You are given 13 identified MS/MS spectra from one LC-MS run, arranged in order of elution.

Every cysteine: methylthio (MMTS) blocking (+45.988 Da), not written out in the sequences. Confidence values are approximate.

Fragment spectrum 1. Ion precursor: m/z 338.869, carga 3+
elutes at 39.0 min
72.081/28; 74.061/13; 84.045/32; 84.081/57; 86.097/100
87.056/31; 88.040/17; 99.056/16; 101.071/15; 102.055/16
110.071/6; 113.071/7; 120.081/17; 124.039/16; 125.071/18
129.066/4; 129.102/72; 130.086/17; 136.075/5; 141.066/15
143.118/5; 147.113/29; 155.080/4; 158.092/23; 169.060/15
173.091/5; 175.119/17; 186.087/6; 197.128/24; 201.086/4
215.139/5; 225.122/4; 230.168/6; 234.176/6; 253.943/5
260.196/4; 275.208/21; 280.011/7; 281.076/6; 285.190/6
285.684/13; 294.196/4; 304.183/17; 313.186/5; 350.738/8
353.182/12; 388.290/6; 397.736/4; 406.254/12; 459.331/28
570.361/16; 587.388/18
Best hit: NAEIQAIKK (99%)
Modifications: none
Assignments:
74.061 → y1 2+
84.045 → immonium E-H2O
84.081 → immonium K-NH3
86.097 → immonium L/I
87.056 → a1
101.071 → immonium Q
102.055 → immonium E
129.102 → y1-H2O
130.086 → y1-NH3
147.113 → y1
158.092 → a2
169.060 → b2-NH3
173.091 → internal AE-CO
186.087 → b2
201.086 → internal AE
230.168 → y4 2+
275.208 → y2
285.684 → y5-NH3 2+
294.196 → y5 2+
313.186 → internal IQA
350.738 → y6 2+
388.290 → y3
406.254 → y7-H2O 2+
459.331 → y4
570.361 → y5-NH3
587.388 → y5

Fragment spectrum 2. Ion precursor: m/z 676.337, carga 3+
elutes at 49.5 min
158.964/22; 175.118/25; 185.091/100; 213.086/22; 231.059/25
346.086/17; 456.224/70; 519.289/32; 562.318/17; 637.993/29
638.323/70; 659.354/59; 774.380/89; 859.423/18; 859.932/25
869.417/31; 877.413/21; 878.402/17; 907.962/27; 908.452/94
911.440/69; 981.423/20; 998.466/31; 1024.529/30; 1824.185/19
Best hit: DPPSYKDTVLHDNNQKR (90%)
Modifications: none
Assignments:
175.118 → y1
185.091 → a2
213.086 → b2
456.224 → y7 2+
637.993 → y16 3+
659.354 → y5
774.380 → y6
859.423 → y14 2+
859.932 → y14 2+ iso1
907.962 → y15 2+
911.440 → y7
1024.529 → y8

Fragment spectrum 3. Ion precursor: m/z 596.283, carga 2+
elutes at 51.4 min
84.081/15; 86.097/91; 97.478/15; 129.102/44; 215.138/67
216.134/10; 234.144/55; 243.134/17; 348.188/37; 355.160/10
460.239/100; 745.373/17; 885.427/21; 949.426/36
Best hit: LEGM[Oxidation]DGLPESK (90%)
Modifications: oxidation on M4
Assignments:
84.081 → immonium K-NH3
86.097 → immonium L/I
129.102 → y1-H2O
215.138 → a2
216.134 → y2-H2O
234.144 → y2
243.134 → b2
460.239 → y4
745.373 → y7
885.427 → y9-CH4SO
949.426 → y9

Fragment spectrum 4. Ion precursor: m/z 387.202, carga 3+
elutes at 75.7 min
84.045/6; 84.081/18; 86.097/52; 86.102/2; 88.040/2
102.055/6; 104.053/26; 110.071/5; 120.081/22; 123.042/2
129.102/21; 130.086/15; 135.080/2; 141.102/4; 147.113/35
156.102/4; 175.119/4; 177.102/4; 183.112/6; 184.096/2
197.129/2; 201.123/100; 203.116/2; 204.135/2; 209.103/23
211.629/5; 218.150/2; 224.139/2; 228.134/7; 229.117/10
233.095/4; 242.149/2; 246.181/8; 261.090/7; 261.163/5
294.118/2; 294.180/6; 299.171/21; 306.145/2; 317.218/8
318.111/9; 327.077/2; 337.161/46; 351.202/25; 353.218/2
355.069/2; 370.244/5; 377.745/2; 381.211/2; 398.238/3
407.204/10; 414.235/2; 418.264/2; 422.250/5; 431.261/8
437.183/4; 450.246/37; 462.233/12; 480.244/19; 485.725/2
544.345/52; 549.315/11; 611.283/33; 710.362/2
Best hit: AHQLVMEGFK (99%)
Modifications: none
Assignments:
84.045 → immonium E-H2O
84.081 → immonium K-NH3
86.097 → immonium L/I
102.055 → immonium E
104.053 → immonium M
110.071 → immonium H
120.081 → immonium F
129.102 → y1-H2O
130.086 → y1-NH3
147.113 → y1
209.103 → b2
233.095 → internal ME-CO
242.149 → internal QL
261.090 → internal ME
294.180 → y2
306.145 → y5 2+
318.111 → internal MEG
337.161 → b3
351.202 → y3
422.250 → a4
450.246 → b4
462.233 → y4-H2O
480.244 → y4
549.315 → b5
611.283 → y5

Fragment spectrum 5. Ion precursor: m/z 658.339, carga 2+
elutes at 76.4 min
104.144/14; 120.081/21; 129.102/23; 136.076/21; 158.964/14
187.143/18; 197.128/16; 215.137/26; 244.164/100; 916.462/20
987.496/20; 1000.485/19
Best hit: LTNAEDEISVPK (90%)
Modifications: none
Assignments:
129.102 → y1-H2O
187.143 → a2
197.128 → b2-H2O
215.137 → b2
244.164 → y2
916.462 → y8
987.496 → y9

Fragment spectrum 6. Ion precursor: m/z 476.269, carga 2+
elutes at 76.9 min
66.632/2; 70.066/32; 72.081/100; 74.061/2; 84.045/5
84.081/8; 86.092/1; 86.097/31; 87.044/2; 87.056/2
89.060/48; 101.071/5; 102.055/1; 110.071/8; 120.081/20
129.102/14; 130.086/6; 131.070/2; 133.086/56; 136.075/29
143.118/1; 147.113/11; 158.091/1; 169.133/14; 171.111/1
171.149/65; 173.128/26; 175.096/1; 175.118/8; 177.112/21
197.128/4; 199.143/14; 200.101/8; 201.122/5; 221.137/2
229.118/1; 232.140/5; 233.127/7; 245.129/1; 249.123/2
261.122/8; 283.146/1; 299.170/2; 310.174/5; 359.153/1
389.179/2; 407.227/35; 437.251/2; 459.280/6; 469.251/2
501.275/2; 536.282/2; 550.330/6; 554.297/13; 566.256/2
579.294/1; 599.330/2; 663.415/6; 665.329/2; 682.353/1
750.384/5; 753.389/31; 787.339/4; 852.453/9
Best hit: VVAQFPYK (99%)
Modifications: none
Assignments:
70.066 → immonium P
72.081 → immonium V
84.045 → immonium Q-NH3
84.081 → immonium K-NH3
101.071 → immonium Q
120.081 → immonium F
129.102 → y1-H2O
130.086 → y1-NH3
136.075 → immonium Y
143.118 → internal VA-CO
147.113 → y1
171.111 → internal VA
171.149 → a2
199.143 → b2
200.101 → internal AQ
233.127 → internal PY-CO
245.129 → internal FP
261.122 → internal PY
299.170 → internal VAQ
310.174 → y2
407.227 → y3
536.282 → y4-H2O
554.297 → y4
665.329 → y5-NH3
682.353 → y5
753.389 → y6
852.453 → y7

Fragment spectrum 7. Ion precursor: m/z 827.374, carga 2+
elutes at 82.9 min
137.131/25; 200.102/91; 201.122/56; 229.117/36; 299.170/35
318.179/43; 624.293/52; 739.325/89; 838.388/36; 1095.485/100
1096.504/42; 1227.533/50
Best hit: EVAQMEQVDFQDSK (90%)
Modifications: none
Assignments:
200.102 → internal AQ
201.122 → a2
229.117 → b2
299.170 → internal VAQ
624.293 → y5
739.325 → y6
838.388 → y7
1095.485 → y9

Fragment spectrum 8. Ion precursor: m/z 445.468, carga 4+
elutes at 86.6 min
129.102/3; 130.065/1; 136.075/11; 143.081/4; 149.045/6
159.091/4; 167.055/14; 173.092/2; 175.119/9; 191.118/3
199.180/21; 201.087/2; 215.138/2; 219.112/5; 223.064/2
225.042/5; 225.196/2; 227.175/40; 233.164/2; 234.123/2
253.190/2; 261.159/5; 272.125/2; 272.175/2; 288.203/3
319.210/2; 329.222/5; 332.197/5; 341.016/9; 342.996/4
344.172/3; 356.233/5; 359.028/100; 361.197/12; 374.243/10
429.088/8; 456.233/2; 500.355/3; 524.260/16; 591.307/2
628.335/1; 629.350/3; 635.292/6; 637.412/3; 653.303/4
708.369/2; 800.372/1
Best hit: AAEIHKEAEFEYWR (99%)
Modifications: none
Assignments:
136.075 → immonium Y
143.081 → b2
159.091 → immonium W
175.119 → y1
272.125 → b3
344.172 → y2-NH3
361.197 → y2
524.260 → y3
635.292 → y4-H2O
653.303 → y4
800.372 → y5

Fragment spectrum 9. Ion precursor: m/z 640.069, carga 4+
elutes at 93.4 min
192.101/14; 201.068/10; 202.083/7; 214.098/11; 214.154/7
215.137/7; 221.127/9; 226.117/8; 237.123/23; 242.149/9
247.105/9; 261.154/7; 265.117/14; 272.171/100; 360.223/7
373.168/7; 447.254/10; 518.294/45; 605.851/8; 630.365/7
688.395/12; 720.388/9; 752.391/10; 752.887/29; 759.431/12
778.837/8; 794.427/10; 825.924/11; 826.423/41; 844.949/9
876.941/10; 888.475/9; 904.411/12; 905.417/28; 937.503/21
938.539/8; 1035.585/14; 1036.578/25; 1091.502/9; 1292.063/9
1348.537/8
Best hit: SPNQLHEKEYESNIEAGLASGVGK (90%)
Modifications: none
Assignments:
360.223 → y4
447.254 → y5
518.294 → y6
688.395 → y8
759.431 → y9
888.475 → y10

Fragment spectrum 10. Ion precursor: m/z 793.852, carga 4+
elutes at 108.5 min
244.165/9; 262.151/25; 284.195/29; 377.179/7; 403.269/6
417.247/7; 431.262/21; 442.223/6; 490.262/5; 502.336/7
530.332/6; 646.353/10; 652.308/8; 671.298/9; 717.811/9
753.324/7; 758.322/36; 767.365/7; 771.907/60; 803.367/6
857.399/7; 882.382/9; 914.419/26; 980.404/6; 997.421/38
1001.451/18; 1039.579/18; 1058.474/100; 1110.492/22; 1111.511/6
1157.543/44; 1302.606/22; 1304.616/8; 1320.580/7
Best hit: KGPESFEMNHYNAVTNNELDDNYLDSR (90%)
Modifications: none
Assignments:
262.151 → y2
377.179 → y3
490.262 → y4
717.811 → b12 2+
753.324 → b13 2+
758.322 → b7-NH3
767.365 → y6
882.382 → y7
980.404 → y8-NH3
997.421 → y8
1110.492 → y9
1320.580 → b11

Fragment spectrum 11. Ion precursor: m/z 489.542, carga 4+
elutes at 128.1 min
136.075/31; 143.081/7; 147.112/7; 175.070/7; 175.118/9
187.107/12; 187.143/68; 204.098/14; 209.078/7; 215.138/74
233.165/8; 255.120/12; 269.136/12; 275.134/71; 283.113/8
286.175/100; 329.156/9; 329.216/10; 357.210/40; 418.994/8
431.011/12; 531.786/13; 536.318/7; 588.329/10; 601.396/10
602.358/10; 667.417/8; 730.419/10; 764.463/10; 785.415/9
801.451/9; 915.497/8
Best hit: LKIPSQLIFNAQALKDR (90%)
Modifications: none
Assignments:
175.118 → y1
531.786 → y9 2+
588.329 → y10 2+
602.358 → y5
667.417 → b6
730.419 → y6
801.451 → y7
915.497 → y8

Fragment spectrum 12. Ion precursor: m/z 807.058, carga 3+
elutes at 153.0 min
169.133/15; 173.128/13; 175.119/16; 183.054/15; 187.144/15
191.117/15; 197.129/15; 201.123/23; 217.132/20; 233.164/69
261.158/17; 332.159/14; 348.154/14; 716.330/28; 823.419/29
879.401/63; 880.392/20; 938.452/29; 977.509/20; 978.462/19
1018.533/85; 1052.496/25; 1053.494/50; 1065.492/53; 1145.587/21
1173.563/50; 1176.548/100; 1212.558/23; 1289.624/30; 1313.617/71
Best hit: FLQGESPFSITFSVYHESTSR (90%)
Modifications: none
Assignments:
175.119 → y1
233.164 → a2
261.158 → b2
332.159 → internal SPF
716.330 → y6
879.401 → y7
978.462 → y8
1065.492 → y9
1212.558 → y10
1313.617 → y11

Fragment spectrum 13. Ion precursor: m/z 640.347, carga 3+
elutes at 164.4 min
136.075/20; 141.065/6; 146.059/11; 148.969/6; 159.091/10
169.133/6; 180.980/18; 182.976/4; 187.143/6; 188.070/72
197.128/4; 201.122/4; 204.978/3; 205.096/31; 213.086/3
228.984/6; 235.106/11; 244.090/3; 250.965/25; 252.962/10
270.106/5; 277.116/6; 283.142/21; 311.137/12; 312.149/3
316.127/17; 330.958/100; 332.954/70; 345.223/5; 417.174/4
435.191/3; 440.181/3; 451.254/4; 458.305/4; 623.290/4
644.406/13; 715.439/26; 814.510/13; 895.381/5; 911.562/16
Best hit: IFNEFEDIPVASVLGIR (90%)
Modifications: none
Assignments:
345.223 → y3
458.305 → y4
644.406 → y6
715.439 → y7
814.510 → y8
895.381 → b7
911.562 → y9

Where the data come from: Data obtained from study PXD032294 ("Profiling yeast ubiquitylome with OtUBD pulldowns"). Material from Saccharomyces cerevisiae was analysed. Sample details: material: whole cell lysate, affinity pulldown eluate; medium: YPD; time: mid-exponential phase. Cleavage enzyme: trypsin. Instrument | Q Exactive.